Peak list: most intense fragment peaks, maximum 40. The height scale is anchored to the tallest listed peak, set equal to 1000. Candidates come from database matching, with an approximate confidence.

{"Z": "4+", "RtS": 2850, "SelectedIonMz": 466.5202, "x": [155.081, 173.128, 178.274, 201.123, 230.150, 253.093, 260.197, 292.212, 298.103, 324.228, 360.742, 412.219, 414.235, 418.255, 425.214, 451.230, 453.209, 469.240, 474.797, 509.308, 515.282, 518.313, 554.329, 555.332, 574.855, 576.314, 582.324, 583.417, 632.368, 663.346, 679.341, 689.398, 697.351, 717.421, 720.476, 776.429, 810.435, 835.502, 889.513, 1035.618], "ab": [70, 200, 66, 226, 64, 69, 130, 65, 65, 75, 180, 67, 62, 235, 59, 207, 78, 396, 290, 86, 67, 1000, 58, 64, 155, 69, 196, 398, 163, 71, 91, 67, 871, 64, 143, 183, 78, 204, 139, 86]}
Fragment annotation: 260.197 = y2 +IK, 583.417 = y5 +PLI, 292.212 = y5 2+, 720.476 = y6 +H, 360.742 = y6 2+, 835.502 = y7 +D, 418.255 = y7 2+, 474.797 = y8 2+ +L, 1035.618 = y9 +S, 518.313 = y9 2+, 574.855 = y10 2+ +L, 632.368 = y11 2+ +D, 717.421 = y13 2+ +GL, 509.308 = y9-H2O 2+, 412.219 = b4-H2O, 469.240 = b5-H2O, 582.324 = b6-H2O, 697.351 = b7-H2O, 810.435 = b8-H2O, 173.128 = internal LS-CO, 201.123 = internal LS, 230.150 = internal TK, 253.093 = internal DH, 324.228 = internal PLI, 414.235 = internal KGLD, 453.209 = internal SLDH
Sequences that fit:
1. EATKGLDLSLDHPLIIK - confident, 99%
Modified residues: none | Elemental formula: C84H143N21O26 | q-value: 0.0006 | Species: Saccharomyces cerevisiae | Order not shown by the fragments: E1-K4, G5-L6, P13-I15, I16-K17

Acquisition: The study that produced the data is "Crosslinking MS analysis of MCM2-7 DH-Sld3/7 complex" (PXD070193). The sample is from Saccharomyces cerevisiae. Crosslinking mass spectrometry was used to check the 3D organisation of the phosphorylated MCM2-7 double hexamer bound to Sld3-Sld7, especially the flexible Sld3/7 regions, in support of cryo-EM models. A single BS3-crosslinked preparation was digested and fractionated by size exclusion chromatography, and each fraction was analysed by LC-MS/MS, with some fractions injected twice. Experimental condition: run type: fraction series; material: purified MCM2-7 double hexamer-Sld3/Sld7 protein complex; treatment: BS3 crosslinking; dose: 5 mM BS3; extract: tryptic peptides, size exclusion enriched crosslinked peptides; fraction: SEC fraction 8. The digesting enzyme was trypsin. The peptides were measured on Orbitrap Fusion Lumos.